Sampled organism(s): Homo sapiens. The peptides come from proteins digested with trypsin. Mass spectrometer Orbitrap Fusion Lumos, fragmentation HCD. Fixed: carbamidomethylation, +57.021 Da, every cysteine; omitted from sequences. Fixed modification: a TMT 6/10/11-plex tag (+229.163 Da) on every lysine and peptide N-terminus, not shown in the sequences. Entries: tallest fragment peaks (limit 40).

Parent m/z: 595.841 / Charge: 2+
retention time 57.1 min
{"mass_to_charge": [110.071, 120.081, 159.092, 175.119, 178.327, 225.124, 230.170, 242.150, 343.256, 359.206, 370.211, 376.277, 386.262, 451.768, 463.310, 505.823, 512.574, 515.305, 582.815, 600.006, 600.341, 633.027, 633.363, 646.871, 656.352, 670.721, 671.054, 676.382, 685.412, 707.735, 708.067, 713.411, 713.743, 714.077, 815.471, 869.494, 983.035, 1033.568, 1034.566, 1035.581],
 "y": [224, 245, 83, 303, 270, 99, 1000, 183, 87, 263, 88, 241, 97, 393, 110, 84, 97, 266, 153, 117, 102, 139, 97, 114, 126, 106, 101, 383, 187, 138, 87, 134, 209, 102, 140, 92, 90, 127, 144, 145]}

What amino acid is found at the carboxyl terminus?
The residue is arginine (R).

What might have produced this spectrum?
LGDLGPSFR 98%

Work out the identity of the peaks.
imm F (120.081), y1 (175.119), whole tag (230.170), b1 (343.256), b3 (515.305), y6 (676.382), b5 (685.412), b7 (869.494)

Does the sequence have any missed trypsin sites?
Missed cleavages: none.

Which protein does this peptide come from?
Perilipin-4 (PLIN4, Q96Q06), residues 1195 to 1203.

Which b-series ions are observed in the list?
b1, b3, b5 and b7.

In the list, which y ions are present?
y1 and y6.